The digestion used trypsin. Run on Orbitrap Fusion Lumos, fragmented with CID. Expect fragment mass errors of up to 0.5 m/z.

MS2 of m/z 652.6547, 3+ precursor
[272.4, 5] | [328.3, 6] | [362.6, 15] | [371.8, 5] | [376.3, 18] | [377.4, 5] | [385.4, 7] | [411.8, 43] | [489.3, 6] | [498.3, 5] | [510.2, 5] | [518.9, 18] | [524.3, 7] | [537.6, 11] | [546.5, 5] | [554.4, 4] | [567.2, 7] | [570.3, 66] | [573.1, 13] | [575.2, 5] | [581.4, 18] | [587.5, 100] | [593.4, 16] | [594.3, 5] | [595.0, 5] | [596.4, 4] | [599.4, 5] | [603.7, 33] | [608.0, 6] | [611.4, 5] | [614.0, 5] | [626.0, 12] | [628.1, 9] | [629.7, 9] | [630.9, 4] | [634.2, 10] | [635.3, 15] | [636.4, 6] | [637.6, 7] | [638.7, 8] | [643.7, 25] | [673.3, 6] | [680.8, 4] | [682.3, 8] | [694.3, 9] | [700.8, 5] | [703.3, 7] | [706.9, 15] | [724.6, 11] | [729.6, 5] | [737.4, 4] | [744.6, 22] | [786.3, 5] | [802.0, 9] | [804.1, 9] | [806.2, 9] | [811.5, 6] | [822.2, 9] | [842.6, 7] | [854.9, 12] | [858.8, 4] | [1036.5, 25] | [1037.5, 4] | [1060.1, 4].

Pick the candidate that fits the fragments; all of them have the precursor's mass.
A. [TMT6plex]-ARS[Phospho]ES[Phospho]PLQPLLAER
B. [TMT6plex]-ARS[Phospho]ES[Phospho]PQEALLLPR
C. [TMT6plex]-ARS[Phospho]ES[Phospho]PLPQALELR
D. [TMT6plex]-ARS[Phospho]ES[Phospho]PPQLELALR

Option B, [TMT6plex]-ARS[Phospho]ES[Phospho]PQEALLLPR. Match counts for b and y ions: 4 for A, 15 for B, 5 for C and 4 for D.

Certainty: confident, 99%
Fragment assignments: b5-H3PO4^2 = 411.8; y9 = 1036.5; y9^2 = 518.9; y5-H2O or y10-H2O^2 = 593.4; b7^2 = 573.1; b5-H3PO4 = 822.2; b13-H3PO4^2 = 842.6; y3 = 385.4; b7-H3PO4^2 = 524.3; b9^2 = 673.3; y7 = 811.5; b4-H3PO4^2 = 328.3; y5 = 611.4; y4 = 498.3; b10-H3PO4^2 = 680.8; b11-H3PO4^2 = 737.4; y9 13C = 1037.5